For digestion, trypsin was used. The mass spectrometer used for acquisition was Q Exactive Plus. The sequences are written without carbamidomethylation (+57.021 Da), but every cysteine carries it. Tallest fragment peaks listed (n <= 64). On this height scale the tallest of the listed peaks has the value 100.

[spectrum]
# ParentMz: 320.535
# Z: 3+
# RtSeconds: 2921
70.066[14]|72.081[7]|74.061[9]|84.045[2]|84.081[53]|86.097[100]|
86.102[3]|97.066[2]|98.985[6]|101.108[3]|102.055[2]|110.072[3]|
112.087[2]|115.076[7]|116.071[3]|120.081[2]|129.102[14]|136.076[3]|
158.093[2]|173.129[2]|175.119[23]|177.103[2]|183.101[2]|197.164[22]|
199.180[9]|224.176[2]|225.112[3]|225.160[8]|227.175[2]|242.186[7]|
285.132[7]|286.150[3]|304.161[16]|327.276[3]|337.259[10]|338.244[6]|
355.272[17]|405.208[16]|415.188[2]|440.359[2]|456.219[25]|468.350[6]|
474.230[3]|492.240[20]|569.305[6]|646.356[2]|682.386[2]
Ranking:
  KLLLSTER (99%)
PTMs: none; Intensity explained: 70%; Species: Plasmodium berghei; Measured neutral mass: 958.583 Da; Residues the ladder does not order: K1-L2
Fragment ions:
y1+ 175.119
y2+ 304.161
y3+ 405.208
y4+ 492.240
b2+ 242.186
b3+ 355.272
b4+ 468.350
y1-NH3+ 158.093
y2-H2O+ 286.150
y4-H2O+ 474.230
b2-H2O+ 224.176
b2-NH3+ 225.160
b3-H2O+ 337.259
b3-NH3+ 338.244
a1+ 101.108
a3+ 327.276
a4+ 440.359
internal LL-CO 199.180
internal LL 227.175
imm(T) 74.061
imm(E-H2O) 84.045
imm(K-NH3) 84.081
imm(L/I) 86.097
imm(E) 102.055
imm(R-NH3) 112.087